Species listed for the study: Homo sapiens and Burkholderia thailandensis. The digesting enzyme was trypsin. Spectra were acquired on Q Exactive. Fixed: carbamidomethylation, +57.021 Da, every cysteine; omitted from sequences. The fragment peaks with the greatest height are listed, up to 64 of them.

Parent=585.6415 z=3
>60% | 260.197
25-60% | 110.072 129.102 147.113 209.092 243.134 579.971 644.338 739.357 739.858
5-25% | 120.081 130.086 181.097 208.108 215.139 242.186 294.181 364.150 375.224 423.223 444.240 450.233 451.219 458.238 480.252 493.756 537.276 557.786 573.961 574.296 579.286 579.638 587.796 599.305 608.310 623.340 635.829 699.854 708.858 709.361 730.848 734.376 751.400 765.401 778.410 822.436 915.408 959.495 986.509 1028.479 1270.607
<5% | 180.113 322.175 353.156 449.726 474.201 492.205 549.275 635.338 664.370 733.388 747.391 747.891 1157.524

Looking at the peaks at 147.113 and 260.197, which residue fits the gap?
The two peaks differ by 113.084; this matches leucine or isoleucine (L/I), residue mass 113.084.

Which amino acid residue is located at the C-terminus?
K (lysine).

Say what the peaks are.
147.113 (y1 +K), 260.197 (y2 +I), 375.224 (y3 +D), 623.340 (y5 +TF), 751.400 (y6 +Q), 822.436 (y7 +A), 959.495 (y8 +H), 480.252 (y8 2+), 537.276 (y9 2+ +N), 587.796 (y10 2+ +T), 644.338 (y11 2+ +L), 708.858 (y12 2+ +E), 765.401 (y13 2+ +L), 129.102 (y1-H2O), 130.086 (y1-NH3), 242.186 (y2-H2O), 733.388 (y6-H2O), 734.376 (y6-NH3), 579.286 (y10-NH3 2+), 635.338 (y11-H2O 2+), 635.829 (y11-NH3 2+), 699.854 (y12-H2O 2+), 208.108 (b2-H2O), 209.092 (b2-NH3), 322.175 (b3-NH3), 450.233 (b4-H2O), 451.219 (b4-NH3), 664.370 (b6-H2O), 778.410 (b7-H2O), 458.238 (b8-H2O 2+), 986.509 (b9-H2O), 493.756 (b9-H2O 2+), 557.786 (b10-H2O 2+), 608.310 (b11-H2O 2+), 739.357 (b13-H2O 2+), 579.638 (p-H2O 3+), 579.971 (p-NH3 3+), 215.139 (int. LT), 243.134 (int. LE), 353.156 (int. TNH), 364.150 (int. TFD), 110.072 (imm H), 120.081 (imm F), 709.361 (y12 2+ M+1), 739.858 (b13-H2O 2+ M+1)

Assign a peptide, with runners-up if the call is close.
  QPLELTNHAQTFDIK, probability 99%

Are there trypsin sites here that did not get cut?
Count: 0.